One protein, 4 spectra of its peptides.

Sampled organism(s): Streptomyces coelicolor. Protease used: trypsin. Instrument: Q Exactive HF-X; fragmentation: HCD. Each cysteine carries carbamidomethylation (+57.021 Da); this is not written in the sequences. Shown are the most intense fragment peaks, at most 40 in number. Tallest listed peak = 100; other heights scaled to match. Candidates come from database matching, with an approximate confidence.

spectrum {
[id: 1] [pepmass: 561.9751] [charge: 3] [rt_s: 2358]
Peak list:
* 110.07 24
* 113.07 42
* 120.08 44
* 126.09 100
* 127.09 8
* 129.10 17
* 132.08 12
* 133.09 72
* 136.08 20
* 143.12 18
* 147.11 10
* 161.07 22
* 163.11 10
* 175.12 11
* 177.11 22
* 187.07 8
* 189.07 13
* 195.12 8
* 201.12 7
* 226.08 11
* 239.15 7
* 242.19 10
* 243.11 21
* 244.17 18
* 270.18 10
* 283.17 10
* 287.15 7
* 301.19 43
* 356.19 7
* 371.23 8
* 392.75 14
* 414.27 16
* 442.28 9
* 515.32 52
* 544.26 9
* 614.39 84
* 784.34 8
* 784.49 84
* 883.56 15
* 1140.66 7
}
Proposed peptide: GMNQLADAVK[Acetyl]VTLGPK
P(correct): 99%
Fragment assignments: 126.09 is K(ac)-NH3 immonium; 129.10 is y1-H2O; 143.12 is K(ac) immonium; 147.11 is y1; 161.07 is a2; 187.07 is AD internal; 189.07 is b2; 201.12 is VT internal; 242.19 is VK[Acetyl]-CO internal; 243.11 is NQ internal; 244.17 is y2; 270.18 is VK[Acetyl] internal; 283.17 is y3-H2O; 301.19 is y3; 356.19 is NQL internal; 371.23 is K[Acetyl]VT internal; 392.75 is y7++; 414.27 is y4; 442.28 is y8++; 515.32 is y5; 544.26 is b5; 614.39 is y6; 784.34 is b8-NH3; 784.49 is y7; 883.56 is y8; 1140.66 is y11

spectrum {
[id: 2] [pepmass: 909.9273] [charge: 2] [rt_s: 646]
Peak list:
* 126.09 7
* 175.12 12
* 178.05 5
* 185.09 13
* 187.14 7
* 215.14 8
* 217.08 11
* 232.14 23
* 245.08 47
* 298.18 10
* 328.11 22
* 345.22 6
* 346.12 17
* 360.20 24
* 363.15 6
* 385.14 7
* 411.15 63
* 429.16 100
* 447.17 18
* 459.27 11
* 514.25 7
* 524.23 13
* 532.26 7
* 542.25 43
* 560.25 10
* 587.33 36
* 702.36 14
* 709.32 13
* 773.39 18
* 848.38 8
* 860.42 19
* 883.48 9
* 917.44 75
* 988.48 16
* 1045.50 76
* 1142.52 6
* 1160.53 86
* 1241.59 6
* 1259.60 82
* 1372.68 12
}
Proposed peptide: DETTIVDGAGSADQVQGR
P(correct): 99%
Fragment assignments: 175.12 is y1; 187.14 is TI-CO internal; 215.14 is TI internal; 217.08 is a2; 232.14 is y2; 245.08 is b2; 328.11 is b3-H2O; 346.12 is b3; 360.20 is y3; 429.16 is b4-H2O; 447.17 is b4; 459.27 is y4; 514.25 is y11-H2O++; 532.26 is a5; 542.25 is b5-H2O; 560.25 is b5; 587.33 is y5; 702.36 is y6; 773.39 is y7; 860.42 is y8; 917.44 is y9; 988.48 is y10; 1045.50 is y11; 1142.52 is y12-H2O; 1160.53 is y12; 1241.59 is y13-H2O; 1259.60 is y13; 1372.68 is y14

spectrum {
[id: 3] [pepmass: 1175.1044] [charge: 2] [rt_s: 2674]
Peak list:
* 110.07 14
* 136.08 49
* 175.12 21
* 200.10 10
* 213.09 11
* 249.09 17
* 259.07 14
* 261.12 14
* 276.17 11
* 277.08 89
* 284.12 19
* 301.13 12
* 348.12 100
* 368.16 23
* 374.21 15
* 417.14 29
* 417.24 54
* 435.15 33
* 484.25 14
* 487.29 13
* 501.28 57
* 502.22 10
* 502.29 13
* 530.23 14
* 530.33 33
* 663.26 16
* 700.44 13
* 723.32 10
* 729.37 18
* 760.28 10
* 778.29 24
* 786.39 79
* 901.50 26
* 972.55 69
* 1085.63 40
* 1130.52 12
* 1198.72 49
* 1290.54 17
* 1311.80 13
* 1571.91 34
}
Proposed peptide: M[Oxidation]EASLDDPYILIANSK[Acetyl]IGNVK
P(correct): 99%
Fragment assignments: 136.08 is Y immonium; 213.09 is b2-CH4SO; 249.09 is a2; 259.07 is b2-H2O; 261.12 is PY internal; 277.08 is b2; 284.12 is b3-CH4SO; 348.12 is b3; 374.21 is PYI internal; 417.14 is b4-H2O; 417.24 is y4; 435.15 is b4; 487.29 is PYIL internal; 530.23 is b5-H2O; 530.33 is y5; 663.26 is b6; 700.44 is y6; 760.28 is b7-H2O; 778.29 is b7; 972.55 is y9; 1085.63 is y10; 1198.72 is y11; 1311.80 is y12; 1571.91 is y14

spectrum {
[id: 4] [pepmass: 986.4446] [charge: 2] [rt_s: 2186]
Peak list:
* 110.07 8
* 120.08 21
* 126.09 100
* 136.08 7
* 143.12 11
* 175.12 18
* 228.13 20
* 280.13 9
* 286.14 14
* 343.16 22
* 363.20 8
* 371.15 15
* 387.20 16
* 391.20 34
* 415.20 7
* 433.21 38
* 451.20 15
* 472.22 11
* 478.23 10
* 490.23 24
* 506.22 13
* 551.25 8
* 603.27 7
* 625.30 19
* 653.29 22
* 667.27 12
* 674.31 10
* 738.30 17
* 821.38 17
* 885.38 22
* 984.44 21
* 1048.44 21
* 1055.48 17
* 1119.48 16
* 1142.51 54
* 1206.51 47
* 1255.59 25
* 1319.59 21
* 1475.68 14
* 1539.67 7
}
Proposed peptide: FDK[Acetyl]GYISAYFATDM[Oxidation]ER
P(correct): 99%
Fragment assignments: 120.08 is F immonium; 126.09 is K(ac)-NH3 immonium; 136.08 is Y immonium; 143.12 is K(ac) immonium; 175.12 is y1; 228.13 is K[Acetyl]G internal; 286.14 is DK[Acetyl] internal; 343.16 is DK[Acetyl]G internal; 387.20 is y3-CH4SO; 391.20 is K[Acetyl]GY internal; 415.20 is b3-H2O; 433.21 is b3; 451.20 is y3; 472.22 is b4-H2O; 490.23 is b4; 506.22 is DK[Acetyl]GY internal; 603.27 is y5-CH4SO; 625.30 is a5; 653.29 is b5; 667.27 is y5; 674.31 is y6-CH4SO; 821.38 is y7-CH4SO; 885.38 is y7; 984.44 is y8-CH4SO; 1048.44 is y8; 1055.48 is y9-CH4SO; 1119.48 is y9; 1142.51 is y10-CH4SO; 1206.51 is y10; 1255.59 is y11-CH4SO; 1319.59 is y11; 1475.68 is y13-CH4SO; 1539.67 is y13

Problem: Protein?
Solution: Chaperonin GroEL 2 (groEL2, Q9KXU5).

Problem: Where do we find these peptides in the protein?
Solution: GMNQLADAVKVTLGPK (18-33), FDKGYISAYFATDMER (193-208), MEASLDDPYILIANSKIGNVK (209-229), DETTIVDGAGSADQVQGR (326-343).

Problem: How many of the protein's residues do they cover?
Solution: Together they cover 71 out of 541 residues (13%).